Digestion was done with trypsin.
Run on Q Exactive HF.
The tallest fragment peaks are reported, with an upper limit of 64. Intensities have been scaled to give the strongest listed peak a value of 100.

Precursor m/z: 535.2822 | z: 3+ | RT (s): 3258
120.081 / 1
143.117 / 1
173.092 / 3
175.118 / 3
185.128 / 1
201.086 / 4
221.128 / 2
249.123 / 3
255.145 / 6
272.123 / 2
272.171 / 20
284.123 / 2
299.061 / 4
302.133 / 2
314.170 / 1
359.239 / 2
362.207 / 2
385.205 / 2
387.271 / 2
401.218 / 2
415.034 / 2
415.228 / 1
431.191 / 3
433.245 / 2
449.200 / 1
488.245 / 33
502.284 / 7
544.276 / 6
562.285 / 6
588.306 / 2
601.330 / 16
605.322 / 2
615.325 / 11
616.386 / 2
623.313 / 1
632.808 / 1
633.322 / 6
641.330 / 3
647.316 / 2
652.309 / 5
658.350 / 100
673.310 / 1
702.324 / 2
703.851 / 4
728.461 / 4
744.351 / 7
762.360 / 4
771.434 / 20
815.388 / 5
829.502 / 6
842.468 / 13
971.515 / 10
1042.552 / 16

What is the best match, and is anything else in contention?
AETFLAEALGLSEPR
Confidence: very high, 99%
Other possibilities: nothing close

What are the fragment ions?
* 120.08 = imm(F)
* 173.09 = a_2
* 175.12 = y_1
* 185.13 = internal LA
* 201.09 = b_2
* 221.13 = internal TF-CO
* 249.12 = internal TF
* 255.15 = y_2-NH3
* 272.12 = internal AEA
* 272.17 = y_2
* 284.12 = b_3-H2O
* 302.13 = b_3
* 314.17 = internal LAE
* 362.21 = internal TFL
* 385.21 = internal LAEA
* 401.22 = y_3
* 431.19 = b_4-H2O
* 433.25 = internal TFLA
* 449.20 = b_4
* 488.25 = y_4
* 544.28 = b_5-H2O
* 562.29 = b_5
* 601.33 = y_5
* 633.32 = b_6
* 641.33 = y_6-NH3
* 658.35 = y_6
* 744.35 = b_7-H2O
* 762.36 = b_7
* 771.43 = y_7
* 815.39 = b_8-H2O
* 842.47 = y_8
* 971.52 = y_9
* 1042.55 = y_10

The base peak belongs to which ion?
Ion y_6 is the peak at m/z 658.350: the last 6 residues (GLSEPR), charge 1+.

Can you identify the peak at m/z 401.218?
You are looking at y_3 at m/z 401.218, which corresponds to the last 3 residues (EPR), charge 1+.

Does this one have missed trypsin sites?
There are none.

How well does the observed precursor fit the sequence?
Expected m/z 535.2824; deviation -0.4 ppm.